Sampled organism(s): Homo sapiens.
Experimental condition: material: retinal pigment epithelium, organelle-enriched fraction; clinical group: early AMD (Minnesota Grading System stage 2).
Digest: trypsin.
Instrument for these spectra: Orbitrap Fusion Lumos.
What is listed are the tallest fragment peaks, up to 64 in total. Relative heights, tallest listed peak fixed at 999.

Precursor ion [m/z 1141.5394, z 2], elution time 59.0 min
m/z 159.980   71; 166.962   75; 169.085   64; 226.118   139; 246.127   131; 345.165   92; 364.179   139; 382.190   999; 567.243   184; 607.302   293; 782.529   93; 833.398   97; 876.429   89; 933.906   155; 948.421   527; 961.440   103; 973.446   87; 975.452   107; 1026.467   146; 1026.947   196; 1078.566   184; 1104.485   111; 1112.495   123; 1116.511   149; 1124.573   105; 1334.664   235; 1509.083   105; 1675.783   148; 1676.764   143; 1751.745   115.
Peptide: LMHPQPEDPAKESYQDANLV - probable
PTMs: none; Molecular formula: C99H152N26O34S; Calculated monoisotopic mass: 2281.0685 Da; Precursor mass error: -1.9 ppm; Share of listed intensity explained: 62%; Cleavages seen: 7 of 19; From protein: S-arrestin (SAG, P10523); Precursor neutral mass: 2281.064 Da; Termini: one end was not made by the enzyme
Assignments: 1334.664 y12 | 1675.783 y15 +PED | 382.190 b3 +LMH | 607.302 b5 +PQ | 833.398 b7 +PE | 948.421 b8 +D | 1116.511 b10 +PA | 933.906 b16^2+ | 1026.467 b18^2+ +AN | 364.179 b3-H2O | 226.118 int(PQ) | 567.243 int(PQPED)